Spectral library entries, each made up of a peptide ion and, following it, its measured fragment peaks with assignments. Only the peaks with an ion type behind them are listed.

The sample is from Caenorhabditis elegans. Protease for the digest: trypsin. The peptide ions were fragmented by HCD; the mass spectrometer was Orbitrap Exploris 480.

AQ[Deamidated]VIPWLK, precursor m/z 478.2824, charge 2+
129.1023 ... 108 <y1-H2O>, 130.0862 ... 34 <y1-NH3>, 147.1126 ... 40 <y1>, 173.0911 ... 450 <a2>, 184.0593 ... 15 <b2-NH3>,
185.1641 ... 165 <internal VI-CO>, 201.0861 ... 1000 <b2>, 201.1234 ... 50 <internal Q[Deamidated]V-CO>, 213.1582 ... 77 <internal VI>, 229.1178 ... 22 <internal Q[Deamidated]V>,
272.1642 ... 184 <y4(2+)>, 282.1440 ... 16 <b3-H2O>, 300.1540 ... 432 <b3>, 328.7080 ... 162 <y5(2+)>, 378.2407 ... 227 <y6(2+)>,
442.7615 ... 49 <y7(2+)>, 525.3118 ... 36 <y4-H2O>, 526.3055 ... 35 <y4-NH3>, 543.3223 ... 852 <y4>, 639.3838 ... 35 <y5-NH3>,
656.4058 ... 818 <y5>, 755.4743 ... 522 <y6>, 884.5200 ... 30 <y7>
Estimated confidence: 99%